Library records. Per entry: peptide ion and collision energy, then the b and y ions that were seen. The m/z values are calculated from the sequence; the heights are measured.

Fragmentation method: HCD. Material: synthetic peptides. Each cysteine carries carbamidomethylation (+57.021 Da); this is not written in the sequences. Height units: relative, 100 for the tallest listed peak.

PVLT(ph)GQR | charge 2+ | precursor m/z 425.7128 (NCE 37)
175.1190 73 y1
197.1284 100 b2
303.1775 7 y2
310.2125 7 b3
360.1990 73 y3
753.3655 4 y6

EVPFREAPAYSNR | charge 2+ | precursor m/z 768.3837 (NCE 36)
175.1190 43 y1
229.1183 10 b2
289.1619 5 y2
326.1711 2 b3
376.1939 10 y3
532.2676 6 y9^2
539.2573 8 y4
605.8018 2 y10^2
610.2944 4 y5
624.3064 2 b11^2
629.3406 11 b5
654.3282 54 y11^2
681.3279 1 b12^2
703.8624 100 y12^2
707.3471 71 y6
758.3832 13 b6
778.3842 47 y7
829.4203 14 b7
907.4268 48 y8
997.5101 16 b9
1160.5735 11 b10
1247.6055 12 b11
1307.6492 1 y11
1361.6484 9 b12

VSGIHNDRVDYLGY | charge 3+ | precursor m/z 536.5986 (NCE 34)
182.0812 82 y1
187.1077 5 b2
239.1026 48 y2
244.1292 5 b3
352.1867 1 y3
357.2133 2 b4
440.2252 4 b8^2
489.7594 2 b9^2
494.2722 4 b5
547.2729 100 b10^2
626.2913 2 y10^2
628.8046 44 b11^2
685.3466 7 b12^2
713.8573 10 b13^2
723.3420 1 b7
754.8600 2 y13^2
1093.5385 8 b10
1256.6018 5 b11

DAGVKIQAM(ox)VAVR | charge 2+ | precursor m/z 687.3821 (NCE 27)
175.1190 32 y1
187.0713 8 b2
244.0928 64 b3
343.1612 56 b4
345.2245 8 y3
444.2929 4 y4
471.2562 12 b5
516.3051 84 y9^2
565.8394 16 y10^2
584.3402 48 b6
591.3283 12 y5
594.3501 40 y11^2
629.8687 100 y12^2
662.3654 32 y6
712.3988 16 b7
790.4240 88 y7
903.5081 96 y8
1031.6030 56 y9
1100.5769 4 b11
1199.6453 4 b12

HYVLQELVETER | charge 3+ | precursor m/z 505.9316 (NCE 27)
175.1190 6 y1
257.1446 2 b4^2
301.1295 9 b2
304.1616 3 y2
317.1638 9 y5^2
321.1739 14 b5^2
373.7058 3 y6^2
385.6952 21 b6^2
400.1979 17 b3
405.2092 25 y3
442.2372 6 b7^2
491.7715 1 b8^2
513.2820 32 b4
534.2518 89 y4
633.3203 100 y5
641.3406 27 b5
746.4043 24 y6
770.3832 86 b6
875.4469 17 y7
883.4672 26 b7
982.5356 2 b8

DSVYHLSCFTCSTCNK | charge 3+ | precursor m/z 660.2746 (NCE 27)
147.1128 5 y1
203.0663 6 b2
261.1557 13 y2
302.1347 5 b3
385.1520 15 y6^2
421.1864 8 y3
435.6758 15 y7^2
481.7055 5 b8^2
522.2341 27 y4
555.2397 5 b9^2
602.2569 14 b5
605.7635 20 b10^2
609.2661 59 y5
715.3409 13 b6
769.2968 100 y6
802.3730 16 b7
839.3445 23 y13^2
870.3444 52 y7
888.8787 17 y14^2
962.4036 32 b8
1017.4128 6 y8
1109.4720 28 b9

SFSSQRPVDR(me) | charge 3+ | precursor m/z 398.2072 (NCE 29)
189.1346 10 y1
235.1077 4 b2
392.7249 2 y6^2
436.2408 11 y7^2
479.7569 100 y8^2
500.2827 8 y4
553.2911 8 y9^2

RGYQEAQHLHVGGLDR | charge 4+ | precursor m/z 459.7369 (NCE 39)
175.1190 42 y1
214.1299 11 b2
253.1295 3 b4^2
290.1459 7 y2
317.6508 2 b5^2
335.1859 1 y9^3
353.1694 3 b6^2
377.1932 48 b3
403.2299 4 y3
433.7458 2 y8^2
460.2514 23 y4
485.7281 13 b8^2
502.2752 5 y9^2
505.2518 36 b4
517.2729 100 y5
542.2701 2 b9^2
601.8231 2 y11^2
616.3413 32 y6
634.2944 27 b5
705.3315 9 b6
753.4002 45 y7
833.3900 23 b7
866.4843 18 y8
970.4490 5 b8
1003.5432 4 y9
1083.5330 5 b9

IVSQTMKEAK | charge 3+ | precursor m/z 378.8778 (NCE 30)
147.1128 26 y1
213.1598 13 b2
218.1499 48 y2
347.1925 16 y3
354.1915 6 y6^2
418.2207 6 y7^2
461.7368 73 y8^2
475.2875 27 y4
511.2710 23 y9^2
606.3279 29 y5
707.3756 100 y6
835.4342 12 y7
922.4662 24 y8